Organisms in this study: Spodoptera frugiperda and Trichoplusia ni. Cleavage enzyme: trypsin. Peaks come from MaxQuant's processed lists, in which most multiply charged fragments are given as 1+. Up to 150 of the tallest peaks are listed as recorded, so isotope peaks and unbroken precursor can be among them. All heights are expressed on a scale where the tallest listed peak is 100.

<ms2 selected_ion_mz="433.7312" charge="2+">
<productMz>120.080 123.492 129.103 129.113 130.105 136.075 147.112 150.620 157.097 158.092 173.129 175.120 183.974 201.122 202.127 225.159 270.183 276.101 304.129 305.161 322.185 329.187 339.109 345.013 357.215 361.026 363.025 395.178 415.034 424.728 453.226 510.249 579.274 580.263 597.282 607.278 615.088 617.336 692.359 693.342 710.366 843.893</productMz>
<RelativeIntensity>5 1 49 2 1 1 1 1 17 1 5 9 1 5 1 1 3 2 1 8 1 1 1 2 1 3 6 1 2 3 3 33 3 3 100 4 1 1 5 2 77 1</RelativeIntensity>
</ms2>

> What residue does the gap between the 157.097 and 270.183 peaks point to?
Observed difference: 113.086. Matching residue: leucine or isoleucine (L/I). Residue mass: 113.084.

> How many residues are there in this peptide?
It contains 8 residues.

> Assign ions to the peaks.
{"175.12": "y1", "322.19": "y2", "453.23": "y3", "510.25": "y4", "597.28": "y5", "710.37": "y6", "157.10": "b2", "270.18": "b3", "357.22": "b4", "158.09": "y1-NH3", "305.16": "y2-NH3", "579.27": "y5-H2O", "580.26": "y5-NH3", "692.36": "y6-H2O", "693.34": "y6-NH3", "129.10": "a2", "424.73": "precursor-H2O 2+", "173.13": "internal-LS-CO", "201.12": "internal-LS", "276.10": "internal-SGM", "120.08": "imm(F)", "129.11": "imm(R)", "130.11": "a2 iso1", "202.13": "internal-LS iso1"}

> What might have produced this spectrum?
GVLSGMFR 0.99

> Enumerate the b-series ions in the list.
b2, b3 and b4.